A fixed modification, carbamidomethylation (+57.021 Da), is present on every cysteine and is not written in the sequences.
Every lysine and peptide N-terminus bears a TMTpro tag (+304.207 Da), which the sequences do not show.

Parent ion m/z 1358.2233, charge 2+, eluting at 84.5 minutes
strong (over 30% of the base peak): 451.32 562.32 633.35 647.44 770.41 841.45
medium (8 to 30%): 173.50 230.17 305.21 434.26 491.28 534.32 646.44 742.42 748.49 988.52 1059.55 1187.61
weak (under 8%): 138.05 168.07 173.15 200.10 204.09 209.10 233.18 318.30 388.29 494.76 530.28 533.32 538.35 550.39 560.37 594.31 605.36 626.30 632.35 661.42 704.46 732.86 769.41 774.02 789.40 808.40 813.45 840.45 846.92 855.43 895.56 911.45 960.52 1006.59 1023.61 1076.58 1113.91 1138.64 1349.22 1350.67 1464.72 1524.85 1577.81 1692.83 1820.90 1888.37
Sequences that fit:
- EGAAHAFAQYNLDQFTPVK [very strong, 99%]
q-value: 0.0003 | Protein: F-actin-capping protein subunit alpha-2 (Capza2, Q3T1K5) | Protein positions: 48-66 | Taxon: Rattus norvegicus | Order not shown by the fragments: none
Matched peaks: 647.44 -> y3; 451.32 -> y1; 770.41 -> b5; 633.35 -> b4; 841.45 -> b6; 562.32 -> b3; 748.49 -> y4; 988.52 -> b7; 742.42 -> a5; 434.26 -> b1; 1059.55 -> b8; 1187.61 -> b9; 491.28 -> b2; 305.21 -> tag ion; 534.32 -> a3; 960.52 -> a7; 550.39 -> y2; 732.86 -> b11 2+; 895.56 -> y5; 813.45 -> a6; 1138.64 -> y7; 1692.83 -> b13; 209.10 -> AH internal; 594.31 -> b9 2+; 846.92 -> b13 2+; 1464.72 -> b11; 789.40 -> b12 2+; 605.36 -> a4; 1023.61 -> y6; 1006.59 -> y6-NH3; 1350.67 -> b10; 200.10 -> AQ internal; 1820.90 -> b14; 1577.81 -> b12; 1349.22 -> prec-H2O 2+

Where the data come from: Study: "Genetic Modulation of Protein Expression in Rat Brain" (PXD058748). Organism of origin: Rattus norvegicus. Sample details: material: whole brain. Protein digestion was performed with trypsin. Fragmentation by HCD; spectra measured on Orbitrap Fusion.